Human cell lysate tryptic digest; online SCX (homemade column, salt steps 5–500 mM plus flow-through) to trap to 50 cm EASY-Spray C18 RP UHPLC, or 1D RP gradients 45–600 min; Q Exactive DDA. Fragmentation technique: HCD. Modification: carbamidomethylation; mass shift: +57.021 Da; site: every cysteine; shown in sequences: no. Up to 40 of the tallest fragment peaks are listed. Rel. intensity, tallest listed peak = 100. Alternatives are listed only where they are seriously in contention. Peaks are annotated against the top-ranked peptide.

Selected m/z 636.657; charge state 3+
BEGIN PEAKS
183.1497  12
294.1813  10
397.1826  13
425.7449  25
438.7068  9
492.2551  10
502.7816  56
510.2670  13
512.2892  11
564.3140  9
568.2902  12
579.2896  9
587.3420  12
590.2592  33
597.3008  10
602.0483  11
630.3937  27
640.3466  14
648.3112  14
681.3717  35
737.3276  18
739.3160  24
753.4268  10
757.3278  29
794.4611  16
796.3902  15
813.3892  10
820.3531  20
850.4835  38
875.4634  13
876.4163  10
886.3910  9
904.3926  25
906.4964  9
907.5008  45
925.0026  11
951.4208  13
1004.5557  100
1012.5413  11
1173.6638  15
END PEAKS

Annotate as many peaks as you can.
y9+ = 1004.56, y9++ = 502.78, y8+ = 907.50, y7+ = 850.48, b7+ = 757.33, b8+ = 904.39, y7++ = 425.74, b7-H2O+ = 739.32, y5+ = 640.35, b4+ = 397.18, b5+ = 510.27, y4+ = 512.29, b5-H2O+ = 492.26, b6+ = 597.30, y2+ = 294.18, y6+ = 753.43, internal-PGPLQA = 564.31, b6-H2O+ = 579.29, b8-H2O+ = 886.39

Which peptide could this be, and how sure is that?
ASHTLSCFPGPLQAFFK, 0.99